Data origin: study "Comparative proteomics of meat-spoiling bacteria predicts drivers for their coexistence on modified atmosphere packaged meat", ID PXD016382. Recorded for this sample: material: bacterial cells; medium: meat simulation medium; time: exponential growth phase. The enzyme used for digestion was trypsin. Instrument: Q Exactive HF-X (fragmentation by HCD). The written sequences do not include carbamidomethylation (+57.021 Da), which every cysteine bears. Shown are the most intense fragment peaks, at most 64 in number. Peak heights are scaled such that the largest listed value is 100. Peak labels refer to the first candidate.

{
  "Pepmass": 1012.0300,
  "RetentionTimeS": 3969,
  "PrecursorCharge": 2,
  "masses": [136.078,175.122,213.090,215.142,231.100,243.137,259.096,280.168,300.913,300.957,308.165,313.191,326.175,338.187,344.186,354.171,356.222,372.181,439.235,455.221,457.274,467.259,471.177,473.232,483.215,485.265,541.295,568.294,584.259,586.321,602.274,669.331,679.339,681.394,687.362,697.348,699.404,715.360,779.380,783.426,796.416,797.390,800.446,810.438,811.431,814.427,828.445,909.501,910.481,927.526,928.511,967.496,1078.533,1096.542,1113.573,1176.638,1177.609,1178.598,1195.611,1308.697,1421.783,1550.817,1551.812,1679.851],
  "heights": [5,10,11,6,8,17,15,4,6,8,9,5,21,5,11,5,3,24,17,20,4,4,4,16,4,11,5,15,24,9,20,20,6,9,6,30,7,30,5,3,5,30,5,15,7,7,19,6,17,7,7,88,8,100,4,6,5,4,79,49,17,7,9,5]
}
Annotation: 136.078 (Imm-Y) | 175.122 (y1) | 213.090 (b2-H2O) | 215.142 (internal-TI) | 231.100 (b2) | 243.137 (internal-IE) | 259.096 (internal-EE) | 326.175 (b3-H2O) | 338.187 (y2) | 344.186 (b3) | 354.171 (internal-IEE-H2O) | 356.222 (internal-ELL) | 372.181 (internal-IEE) | 439.235 (y3) | 455.221 (b4-H2O) | 473.232 (b4) | 485.265 (internal-IEEL) | 584.259 (b5-H2O) | 602.274 (b5) | 669.331 (y5) | 687.362 (a6) | 697.348 (b6-H2O) | 715.360 (b6) | 779.380 (y6-H2O) | 797.390 (y6) | 800.446 (a7) | 810.438 (b7-H2O) | 828.445 (b7) | 909.501 (b8-H2O) | 910.481 (y7) | 967.496 (y8) | 1078.533 (y9-H2O) | 1096.542 (y9) | 1113.573 (b10) | 1177.609 (y10-H2O) | 1195.611 (y10) | 1308.697 (y11) | 1421.783 (y12) | 1550.817 (y13) | 1551.812 (y13 isotope)
Peptide: ETIEELLVEGIQTETYR
Reliability: 99%
Formula: C88H143N21O33 | Monoisotopic mass: 2022.0157 Da | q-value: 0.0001 | Species: Carnobacterium maltaromaticum | Stretches of unproven order: E1-T2, T13-E14